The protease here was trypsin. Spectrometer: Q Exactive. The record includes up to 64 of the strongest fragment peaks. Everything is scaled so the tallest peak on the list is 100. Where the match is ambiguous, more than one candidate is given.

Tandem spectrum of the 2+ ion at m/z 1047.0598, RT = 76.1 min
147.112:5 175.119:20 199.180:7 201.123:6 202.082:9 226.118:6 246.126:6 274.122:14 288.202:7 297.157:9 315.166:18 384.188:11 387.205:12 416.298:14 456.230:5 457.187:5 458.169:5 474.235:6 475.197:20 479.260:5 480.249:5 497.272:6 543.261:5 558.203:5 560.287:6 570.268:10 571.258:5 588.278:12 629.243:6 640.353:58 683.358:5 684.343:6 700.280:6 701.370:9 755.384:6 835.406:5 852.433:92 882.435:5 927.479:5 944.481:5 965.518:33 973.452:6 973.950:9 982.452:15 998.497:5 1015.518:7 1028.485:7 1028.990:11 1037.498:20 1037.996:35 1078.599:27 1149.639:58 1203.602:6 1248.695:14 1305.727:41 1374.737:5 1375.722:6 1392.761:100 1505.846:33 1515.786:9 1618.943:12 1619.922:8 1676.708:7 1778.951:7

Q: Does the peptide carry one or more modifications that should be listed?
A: The answer is yes: carbamidomethylation on C4.

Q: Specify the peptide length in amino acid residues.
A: Peptide length = 20 residues.

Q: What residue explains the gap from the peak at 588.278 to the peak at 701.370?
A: The spacing comes out at 113.092. That corresponds to leucine or isoleucine (L/I), residue mass 113.084.

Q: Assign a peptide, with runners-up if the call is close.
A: NSLC[Carbamidomethyl]LISGVALLPDGGTIHR [0.99]

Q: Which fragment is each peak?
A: y1 175.119, int. SL 201.123, b2 202.082, int. LC[Carbamidomethyl]-CO 246.126, int. LC[Carbamidomethyl] 274.122, b3-H2O 297.157, b3 315.166, int. LC[Carbamidomethyl]L 387.205, b4-H2O 457.187, b4-NH3 458.169, int. SLC[Carbamidomethyl]L 474.235, b4 475.197, a5 560.287, b5-H2O 570.268, b5-NH3 571.258, b5 588.278, y6 640.353, b6-H2O 683.358, b6-NH3 684.343, b6 701.370, y7 755.384, y8-NH3 835.406, y8 852.433, b9 944.481, y9 965.518, b10-NH3 998.497, b10 1015.518, y10 1078.599, y11 1149.639, y12 1248.695, y13 1305.727, y14-H2O 1374.737, y14-NH3 1375.722, y14 1392.761, y15 1505.846, y16 1618.943, y17 1778.951

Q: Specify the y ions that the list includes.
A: y1, y6, y7, y8, y9, y10, y11, y12, y13, y14, y15, y16 and y17.

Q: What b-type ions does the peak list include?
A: b2, b3, b4, b5, b6, b9 and b10.

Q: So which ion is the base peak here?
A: The ion y14 gives the peak at m/z 1392.761; it corresponds to the last 14 residues (SGVALLPDGGTIHR), charge 1+.

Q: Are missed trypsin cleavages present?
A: There are none.